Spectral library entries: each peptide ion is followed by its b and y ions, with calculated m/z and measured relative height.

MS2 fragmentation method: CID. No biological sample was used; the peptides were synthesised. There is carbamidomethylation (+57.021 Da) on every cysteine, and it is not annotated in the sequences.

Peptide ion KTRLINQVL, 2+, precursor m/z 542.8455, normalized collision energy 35
- 230.15 [2] b2
- 231.17 [16] y2
- 306.71 [3] b5(2+)
- 359.23 [6] y3
- 363.73 [13] b6(2+)
- 386.25 [20] b3
- 427.76 [151] b7(2+)
- 473.27 [11] y4
- 477.30 [999] b8(2+)
- 499.34 [12] b4
- 586.36 [1] y5
- 612.42 [91] b5
- 699.44 [4] y6
- 726.46 [46] b6
- 854.52 [50] b7
- 855.54 [35] y7
- 953.59 [7] b8
- 956.59 [55] y8

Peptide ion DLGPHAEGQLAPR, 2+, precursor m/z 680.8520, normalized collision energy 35
- 229.12 [5] b2
- 272.17 [103] y2
- 286.14 [10] b3
- 296.15 [6] b6(2+)
- 321.19 [5] y6(2+)
- 343.21 [62] y3
- 383.19 [7] b4
- 389.18 [1] b8(2+)
- 421.23 [16] y8(2+)
- 453.21 [3] b9(2+)
- 456.29 [43] y4
- 489.76 [151] y9(2+)
- 520.25 [62] b5
- 538.29 [184] y10(2+)
- 545.27 [15] b11(2+)
- 566.80 [455] y11(2+)
- 584.35 [22] y5
- 591.29 [98] b6
- 623.34 [999] y12(2+)
- 641.37 [183] y6
- 720.33 [70] b7
- 770.42 [217] y7
- 777.35 [16] b8
- 841.45 [296] y8
- 905.41 [32] b9
- 978.51 [59] y9
- 1018.50 [64] b10
- 1075.56 [25] y10
- 1089.53 [129] b11
- 1132.59 [25] y11
- 1186.59 [11] b12
- 1245.67 [1] y12

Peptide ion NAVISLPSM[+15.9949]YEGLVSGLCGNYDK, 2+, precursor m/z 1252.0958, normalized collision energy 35
- 398.24 [15] b4
- 425.20 [10] y3
- 485.27 [23] b5
- 539.25 [13] y4
- 596.27 [70] y5
- 598.36 [51] b6
- 613.30 [12] y11(2+)
- 641.81 [10] y12(2+)
- 695.41 [5] b7
- 706.33 [5] y13(2+)
- 756.30 [119] y6
- 782.44 [13] b8
- 787.86 [16] y14(2+)
- 869.38 [30] y7
- 926.40 [148] y8
- 929.48 [15] b9
- 953.42 [207] y17(2+)
- 1009.96 [70] y18(2+)
- 1013.44 [450] y9
- 1053.48 [175] y19(2+)
- 1092.54 [21] b10
- 1110.02 [200] y20(2+)
- 1112.50 [241] y10
- 1159.56 [58] y21(2+)
- 1195.07 [4] y22(2+)
- 1221.58 [185] b11
- 1225.59 [64] y11
- 1282.61 [135] y12
- 1391.69 [73] b13
- 1411.65 [63] y13
- 1490.76 [168] b14
- 1574.72 [85] y14
- 1577.79 [41] b15
- 1634.81 [6] b16
- 1721.75 [16] y15
- 1747.89 [68] b17
- 1808.78 [38] y16
- 1905.84 [999] y17
- 1907.92 [150] b18
- 1964.95 [9] b19

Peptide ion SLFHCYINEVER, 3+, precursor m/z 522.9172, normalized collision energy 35
- 175.12 [32] y1
- 201.12 [80] b2
- 202.12 [9] y3(2+)
- 266.64 [4] y4(2+)
- 304.16 [195] y2
- 323.14 [1] b5(2+)
- 323.66 [196] y5(2+)
- 348.19 [5] b3
- 380.20 [55] y6(2+)
- 403.23 [416] y3
- 404.68 [132] b6(2+)
- 461.22 [622] b7(2+)
- 461.74 [622] y7(2+)
- 485.25 [12] b4
- 532.27 [251] y4
- 541.75 [21] y8(2+)
- 582.76 [369] b9(2+)
- 610.28 [109] y9(2+)
- 632.29 [70] b10(2+)
- 645.28 [25] b5
- 646.32 [999] y5
- 683.81 [909] y10(2+)
- 696.82 [44] b11(2+)
- 740.36 [10] y11(2+)
- 759.40 [54] y6
- 808.34 [320] b6
- 921.43 [189] b7
- 922.46 [112] y7
- 1035.47 [24] b8
- 1082.49 [8] y8
- 1164.51 [9] b9

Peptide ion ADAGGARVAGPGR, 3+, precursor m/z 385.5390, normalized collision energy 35
- 116.57 [1] y2(2+)
- 165.10 [13] y3(2+)
- 175.12 [39] y1
- 187.07 [161] b2
- 193.61 [11] y4(2+)
- 229.13 [28] y5(2+)
- 232.14 [7] y2
- 258.11 [75] b3
- 278.66 [16] y6(2+)
- 300.15 [12] b7(2+)
- 315.13 [26] b4
- 329.19 [56] y3
- 356.71 [67] y7(2+)
- 372.15 [237] b5
- 385.20 [1] b9(2+)
- 386.21 [14] y4
- 392.23 [109] y8(2+)
- 413.71 [23] b10(2+)
- 420.74 [296] y9(2+)
- 443.19 [25] b6
- 449.25 [353] y10(2+)
- 457.25 [67] y5
- 462.24 [34] b11(2+)
- 484.77 [999] y11(2+)
- 542.29 [138] y12(2+)
- 556.32 [20] y6
- 599.29 [7] b7
- 698.36 [6] b8
- 769.40 [1] b9
- 783.46 [1] y8
- 826.42 [1] b10

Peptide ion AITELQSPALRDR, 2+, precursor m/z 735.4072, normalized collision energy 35
- 286.18 [69] b3
- 290.15 [63] y2
- 364.21 [9] y6(2+)
- 407.73 [51] y7(2+)
- 415.22 [193] b4
- 446.25 [16] y3
- 471.76 [18] y8(2+)
- 528.30 [868] y9(2+)
- 528.30 [868] b5
- 559.33 [46] y4
- 590.84 [10] b11(2+)
- 592.82 [83] y10(2+)
- 630.37 [33] y5
- 643.35 [183] y11(2+)
- 648.35 [54] b12(2+)
- 656.36 [69] b6
- 699.89 [190] y12(2+)
- 727.42 [436] y6
- 743.39 [37] b7
- 814.45 [143] y7
- 840.45 [16] b8
- 911.48 [22] b9
- 942.51 [58] y8
- 1024.57 [10] b10
- 1055.60 [32] y9
- 1180.67 [104] b11
- 1184.64 [2] y10
- 1285.69 [12] y11
- 1295.70 [999] b12
- 1398.77 [3] y12

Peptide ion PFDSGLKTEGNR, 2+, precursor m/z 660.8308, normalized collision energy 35
- 245.13 [119] b2
- 289.16 [16] y2
- 346.18 [396] y3
- 352.69 [22] y6(2+)
- 360.16 [601] b3
- 373.20 [27] b7(2+)
- 409.23 [18] y7(2+)
- 437.74 [29] y8(2+)
- 447.19 [116] b4
- 475.23 [279] y4
- 481.26 [674] y9(2+)
- 488.24 [9] b9(2+)
- 504.21 [84] b5
- 538.77 [818] y10(2+)
- 573.77 [22] b11(2+)
- 576.27 [999] y5
- 612.30 [776] y11(2+)
- 617.29 [493] b6
- 704.37 [813] y6
- 745.39 [247] b7
- 817.45 [246] y7
- 846.44 [73] b8
- 874.47 [422] y8
- 961.51 [824] y9
- 975.48 [292] b9
- 1032.50 [21] b10
- 1076.53 [621] y10
- 1146.54 [78] b11
- 1223.60 [76] y11

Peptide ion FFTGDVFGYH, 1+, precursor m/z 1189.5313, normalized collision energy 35
- 376.16 [186] y3
- 396.19 [12] b3
- 453.21 [13] b4
- 523.23 [558] y4
- 568.24 [107] b5
- 622.30 [448] y5
- 667.31 [131] b6
- 737.33 [62] y6
- 794.35 [249] y7
- 814.38 [166] b7
- 871.40 [179] b8
- 895.39 [539] y8
- 1034.46 [999] b9
- 1042.46 [176] y9

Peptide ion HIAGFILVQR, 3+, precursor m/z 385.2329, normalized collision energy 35
- 126.08 [1] b2(2+)
- 152.09 [3] y2(2+)
- 175.12 [112] y1
- 190.11 [2] b4(2+)
- 201.63 [98] y3(2+)
- 251.15 [10] b2
- 258.17 [466] y4(2+)
- 263.64 [9] b5(2+)
- 303.18 [250] y2
- 314.71 [76] y5(2+)
- 320.18 [310] b6(2+)
- 322.19 [14] b3
- 376.73 [999] b7(2+)
- 379.21 [93] b4
- 402.25 [723] y3
- 426.26 [359] b8(2+)
- 452.27 [7] y8(2+)
- 490.29 [15] b9(2+)
- 515.33 [470] y4
- 526.28 [415] b5
- 628.41 [10] y5
- 639.36 [457] b6
- 752.45 [88] b7
- 851.51 [3] b8

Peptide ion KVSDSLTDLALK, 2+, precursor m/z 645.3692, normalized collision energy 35
- 228.17 [63] b2
- 260.20 [94] y2
- 315.20 [23] b3
- 331.23 [73] y3
- 366.20 [8] b7(2+)
- 387.24 [1] y7(2+)
- 423.71 [11] b8(2+)
- 430.23 [262] b4
- 444.32 [522] y4
- 480.26 [21] b9(2+)
- 488.27 [2] y9(2+)
- 515.77 [24] b10(2+)
- 517.26 [23] b5
- 531.79 [3] y10(2+)
- 559.34 [71] y5
- 572.32 [19] b11(2+)
- 581.32 [10] y11(2+)
- 630.35 [76] b6
- 660.39 [152] y6
- 731.39 [33] b7
- 773.48 [116] y7
- 846.42 [433] b8
- 860.51 [498] y8
- 959.50 [73] b9
- 975.54 [134] y9
- 1030.54 [228] b10
- 1062.57 [999] y10
- 1143.63 [189] b11
- 1161.64 [479] y11